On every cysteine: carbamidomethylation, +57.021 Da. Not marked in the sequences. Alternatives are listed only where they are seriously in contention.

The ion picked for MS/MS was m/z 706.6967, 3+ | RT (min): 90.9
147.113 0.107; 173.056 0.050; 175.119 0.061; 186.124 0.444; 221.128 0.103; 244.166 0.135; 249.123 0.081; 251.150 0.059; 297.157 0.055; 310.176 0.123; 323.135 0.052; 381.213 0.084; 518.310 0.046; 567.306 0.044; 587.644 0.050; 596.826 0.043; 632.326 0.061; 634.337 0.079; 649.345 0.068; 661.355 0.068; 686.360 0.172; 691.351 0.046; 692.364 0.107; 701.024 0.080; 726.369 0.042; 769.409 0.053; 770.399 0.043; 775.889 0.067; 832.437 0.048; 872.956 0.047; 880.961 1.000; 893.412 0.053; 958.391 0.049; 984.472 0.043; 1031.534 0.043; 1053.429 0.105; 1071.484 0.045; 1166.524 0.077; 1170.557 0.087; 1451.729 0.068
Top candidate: (carb)-EGKPLNDEERNLLSVAYK (prob. 85%)
Calculated monoisotopic mass: 2117.0753 Da
Error: -3.3 ppm
Intensity explained: 56%
Bond coverage: 10 of 17
From protein: 14-3-3 domain-containing protein (NEMVEDRAFT_v1g165473, A7S252)
Residues: 40-57
Fragment matches: 147.113: y1; 310.176: y2; 381.213: y3; 567.306: y5; 596.826: y10++; 661.355: y11++; 775.889: y13++; 832.437: y14++; 880.961: y15++; 587.644: y15+++; 649.345: y17+++; 173.056: b1; 701.024: parent-NH3+++; 186.124: internal-GK

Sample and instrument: The sample comes from Nematostella vectensis. Protease for the digest: trypsin. These are HCD spectra acquired on Q Exactive.